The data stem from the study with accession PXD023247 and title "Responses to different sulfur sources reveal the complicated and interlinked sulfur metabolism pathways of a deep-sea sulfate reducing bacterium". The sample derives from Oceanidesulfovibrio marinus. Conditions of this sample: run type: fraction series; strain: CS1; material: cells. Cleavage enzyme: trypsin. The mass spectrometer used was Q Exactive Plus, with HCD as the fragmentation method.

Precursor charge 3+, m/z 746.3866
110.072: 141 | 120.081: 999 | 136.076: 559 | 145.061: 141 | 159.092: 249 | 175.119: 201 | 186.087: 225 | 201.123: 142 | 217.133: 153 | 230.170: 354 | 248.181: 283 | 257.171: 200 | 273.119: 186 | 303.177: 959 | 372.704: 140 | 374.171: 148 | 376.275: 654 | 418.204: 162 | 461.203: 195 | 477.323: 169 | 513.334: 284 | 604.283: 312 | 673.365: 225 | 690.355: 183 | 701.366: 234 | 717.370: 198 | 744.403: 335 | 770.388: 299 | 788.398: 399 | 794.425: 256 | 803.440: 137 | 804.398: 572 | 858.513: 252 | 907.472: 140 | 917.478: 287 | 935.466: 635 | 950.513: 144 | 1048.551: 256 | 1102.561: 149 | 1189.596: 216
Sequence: (+229.16)-IDQDSFLSGQLSLWDQR
Estimated confidence: almost certain, 99%
Modified residues: a TMT 6/10/11-plex tag on the N-terminus
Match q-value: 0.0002
Neutral mass: 2236.138 Da
Order not fixed by the main ion series: I1-D4, G9-Q10
Annotated peaks: 120.081 immonium F, 303.177 y2, 935.466 b6, 804.398 y6, 788.398 b5, 230.170 whole tag, 604.283 y4, 770.388 b5-H2O, 917.478 y7, 1048.551 b7, 159.092 immonium W, 701.366 b4, 186.087 internal-GQ, 1189.596 y10, 175.119 y1, 717.370 y5, 273.119 internal-SGQ, 418.204 y3, 1102.561 y9, 201.123 internal-LS, 145.061 internal-SG, 907.472 a6